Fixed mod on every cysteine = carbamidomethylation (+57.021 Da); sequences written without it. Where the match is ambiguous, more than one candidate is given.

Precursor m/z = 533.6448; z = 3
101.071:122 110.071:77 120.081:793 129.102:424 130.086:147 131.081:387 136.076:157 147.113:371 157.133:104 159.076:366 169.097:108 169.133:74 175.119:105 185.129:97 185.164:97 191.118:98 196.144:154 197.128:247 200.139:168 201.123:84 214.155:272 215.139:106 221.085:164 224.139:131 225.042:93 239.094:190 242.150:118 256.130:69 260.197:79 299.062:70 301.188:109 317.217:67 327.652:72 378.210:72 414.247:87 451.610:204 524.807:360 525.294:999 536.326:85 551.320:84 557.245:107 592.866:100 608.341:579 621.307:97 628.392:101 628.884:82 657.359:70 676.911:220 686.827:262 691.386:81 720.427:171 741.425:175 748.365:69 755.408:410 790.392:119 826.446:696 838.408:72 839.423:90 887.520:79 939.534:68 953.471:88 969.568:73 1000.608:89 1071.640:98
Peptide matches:
1. SASPALAIEKLEQLK picked at isotope +1 - 0.90
PTMs: none | Formula: C71H124N18O23 | Monoisotopic mass: 1596.9087 Da | Cleavages seen: 8 of 14 | Neutral mass: 1597.913 Da (M+1 peak) | Order not fixed by the main ion series: S1-A2, P4-A5, E9-Q13
Peak annotations: 101.07 is immonium Q; 129.10 is y(1)-H2O; 130.09 is y(1)-NH3; 131.08 is a(2); 147.11 is y(1); 159.08 is b(2); 260.20 is y(2); 451.61 is y(12)+++; 536.33 is y(9)++; 592.87 is y(10)++; 676.91 is y(12)++; 720.43 is y(13)++; 887.52 is y(7); 1000.61 is y(8); 1071.64 is y(9)

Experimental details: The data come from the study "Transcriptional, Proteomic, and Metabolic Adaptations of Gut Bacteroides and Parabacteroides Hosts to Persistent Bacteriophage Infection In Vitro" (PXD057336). Proteins were cut into peptides with trypsin. For these measurements the instrument was Orbitrap Exploris 480 and fragmentation was done by HCD.